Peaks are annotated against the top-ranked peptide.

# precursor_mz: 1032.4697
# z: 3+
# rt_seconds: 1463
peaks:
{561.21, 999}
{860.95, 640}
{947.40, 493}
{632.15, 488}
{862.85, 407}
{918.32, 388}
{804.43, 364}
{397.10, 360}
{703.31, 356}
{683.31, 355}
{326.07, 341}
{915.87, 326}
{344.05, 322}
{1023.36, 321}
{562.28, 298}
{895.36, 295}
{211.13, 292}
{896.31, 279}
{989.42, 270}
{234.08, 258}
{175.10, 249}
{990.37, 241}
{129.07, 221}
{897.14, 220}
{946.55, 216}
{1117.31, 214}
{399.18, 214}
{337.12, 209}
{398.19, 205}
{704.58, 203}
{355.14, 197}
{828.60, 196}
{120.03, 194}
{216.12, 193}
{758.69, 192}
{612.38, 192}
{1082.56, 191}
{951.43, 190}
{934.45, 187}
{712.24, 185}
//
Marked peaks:
120.03	imm(F)
129.07	y1-H2O
211.13	b2-H2O
326.07	b3-H2O
344.05	b3
612.38	y5
683.31	y6
703.31	b6-NH3
862.85	y15 2+
895.36	y8
918.32	y25 3+
934.45	b8
947.40	y17 2+
989.42	y27 3+
Suggested sequence: EVDFQTLTTPAPAPEEEDDDPDAPDRPK (fairly confident, 90%)
Modified residues: none
Mass error: -0.6 ppm
Bond coverage: 8 of 27
Species: Drosophila melanogaster
Residues the ladder does not order: V2-D3, F4-T8, T9-A11, P12-A13, P14-D20, P21-D22, P24-K28

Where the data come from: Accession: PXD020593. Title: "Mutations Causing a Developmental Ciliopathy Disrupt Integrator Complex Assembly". Species listed for the study: Drosophila melanogaster and Homo sapiens. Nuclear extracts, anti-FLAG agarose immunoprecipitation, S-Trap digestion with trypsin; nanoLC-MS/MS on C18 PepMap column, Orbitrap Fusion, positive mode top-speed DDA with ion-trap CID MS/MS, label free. Sample details: strain: S2. Protease: trypsin. Instrument | Orbitrap Fusion. The fragment scans are low resolution (about ±0.5 m/z).